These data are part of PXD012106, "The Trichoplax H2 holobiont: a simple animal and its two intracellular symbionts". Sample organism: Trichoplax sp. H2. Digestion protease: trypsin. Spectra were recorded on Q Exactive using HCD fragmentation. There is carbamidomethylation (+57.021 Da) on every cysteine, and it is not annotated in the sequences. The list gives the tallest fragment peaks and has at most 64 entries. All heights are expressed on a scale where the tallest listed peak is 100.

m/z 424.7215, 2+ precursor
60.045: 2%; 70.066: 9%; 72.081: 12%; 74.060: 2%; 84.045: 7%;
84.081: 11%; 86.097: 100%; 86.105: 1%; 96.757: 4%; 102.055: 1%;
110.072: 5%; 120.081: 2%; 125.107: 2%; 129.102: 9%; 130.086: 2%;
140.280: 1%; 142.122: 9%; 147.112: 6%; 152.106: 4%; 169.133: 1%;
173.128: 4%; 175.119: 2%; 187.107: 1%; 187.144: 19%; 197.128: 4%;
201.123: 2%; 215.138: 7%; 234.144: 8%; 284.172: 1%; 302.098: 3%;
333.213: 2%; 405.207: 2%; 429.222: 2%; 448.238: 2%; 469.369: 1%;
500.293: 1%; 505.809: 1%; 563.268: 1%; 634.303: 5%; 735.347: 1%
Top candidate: LTADDVSK
P(correct): 0.99
Also possible: none
Precursor mass error: -0.3 ppm; Intensity explained: 76%; Measured neutral mass: 847.428 Da; Order taken from the database: none
Peak labels:
60.045  immonium S
72.081  immonium V
74.060  immonium T
84.081  immonium K-NH3
86.097  immonium L/I
129.102  y1-H2O
130.086  y1-NH3
147.112  y1
187.107  internal-VS
187.144  a2
197.128  b2-H2O
215.138  b2
234.144  y2
302.098  internal-ADD
333.213  y3
448.238  y4
563.268  y5
634.303  y6
735.347  y7